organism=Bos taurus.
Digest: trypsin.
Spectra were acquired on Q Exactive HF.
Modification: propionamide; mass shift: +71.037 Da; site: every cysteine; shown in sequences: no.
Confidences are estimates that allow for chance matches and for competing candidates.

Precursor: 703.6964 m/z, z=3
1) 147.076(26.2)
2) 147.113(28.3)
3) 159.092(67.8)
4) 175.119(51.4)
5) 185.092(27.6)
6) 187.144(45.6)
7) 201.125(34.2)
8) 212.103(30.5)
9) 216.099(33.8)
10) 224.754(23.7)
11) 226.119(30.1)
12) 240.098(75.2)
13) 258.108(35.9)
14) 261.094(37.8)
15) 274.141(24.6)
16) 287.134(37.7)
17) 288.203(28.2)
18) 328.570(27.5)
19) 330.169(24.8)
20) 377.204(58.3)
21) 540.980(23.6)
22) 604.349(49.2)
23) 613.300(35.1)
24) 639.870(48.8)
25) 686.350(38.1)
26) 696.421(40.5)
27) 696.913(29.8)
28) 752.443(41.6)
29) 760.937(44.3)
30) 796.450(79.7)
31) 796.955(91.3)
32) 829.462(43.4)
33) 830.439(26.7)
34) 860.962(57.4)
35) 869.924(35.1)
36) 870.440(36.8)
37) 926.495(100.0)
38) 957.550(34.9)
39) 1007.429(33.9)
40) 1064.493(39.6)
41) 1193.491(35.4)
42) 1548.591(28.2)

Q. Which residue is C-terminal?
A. R (arginine).

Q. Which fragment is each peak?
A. y1 (175.119); b2-H2O (240.098); b2 (258.108); y2 (288.203); y10++ (604.349); y11++ (639.870); y12++ (696.421); y13++ (760.937); y14++ (796.450); y14++ 13C (796.955); y7 (829.462); y15++ (860.962); y16++ (926.495); y8 (957.550)

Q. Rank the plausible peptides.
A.
#1 EQMEAEIAHLKQENGILR - almost certain

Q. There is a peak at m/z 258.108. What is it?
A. You are looking at b2 at m/z 258.108, which corresponds to the first 2 residues (EQ), charge 1+.

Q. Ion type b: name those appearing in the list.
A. b2.

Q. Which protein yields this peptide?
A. Kinectin 1 (KTN1, A0AAA9SFW6), residues 413 to 430.